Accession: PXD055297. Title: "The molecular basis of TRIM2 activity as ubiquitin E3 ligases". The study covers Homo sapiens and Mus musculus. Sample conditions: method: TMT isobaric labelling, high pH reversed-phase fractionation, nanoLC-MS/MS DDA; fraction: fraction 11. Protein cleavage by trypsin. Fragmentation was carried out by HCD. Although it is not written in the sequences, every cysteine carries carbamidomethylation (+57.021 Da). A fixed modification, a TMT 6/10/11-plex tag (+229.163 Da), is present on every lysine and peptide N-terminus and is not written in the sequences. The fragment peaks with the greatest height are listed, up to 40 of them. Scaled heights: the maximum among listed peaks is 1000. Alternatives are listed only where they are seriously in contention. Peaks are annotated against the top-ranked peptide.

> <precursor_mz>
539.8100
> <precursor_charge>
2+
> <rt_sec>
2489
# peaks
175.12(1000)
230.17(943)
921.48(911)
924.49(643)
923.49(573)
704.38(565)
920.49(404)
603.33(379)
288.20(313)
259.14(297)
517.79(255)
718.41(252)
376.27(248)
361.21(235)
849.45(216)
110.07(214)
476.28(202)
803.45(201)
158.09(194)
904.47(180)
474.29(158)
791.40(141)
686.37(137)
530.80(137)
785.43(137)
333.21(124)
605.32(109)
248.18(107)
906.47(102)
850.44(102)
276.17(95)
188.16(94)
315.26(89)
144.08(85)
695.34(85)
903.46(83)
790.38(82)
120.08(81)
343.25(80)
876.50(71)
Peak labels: y1 = 175.12, y2 = 276.17, y4 = 476.28, y5 = 605.32, y6 = 718.41, b1 = 361.21, b2 = 474.29, b3 = 603.33, b4 = 704.38, b5 = 803.45, y1-NH3 = 158.09, y2-NH3 = 259.14, b4-H2O = 686.37, a1 = 333.21, precursor-H2O(2+) = 530.80, intact tag = 230.17
Peptide call: MLETVTR (almost certain)
Calculated mass: 1077.6055 Da
Precursor error: -0.1 ppm
Share of listed intensity explained: 49%
Backbone bonds with an ion: 6 of 6
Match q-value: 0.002
Measured neutral mass: 1077.605 Da
Termini: one end was not made by the enzyme
Order not fixed by the main ion series: none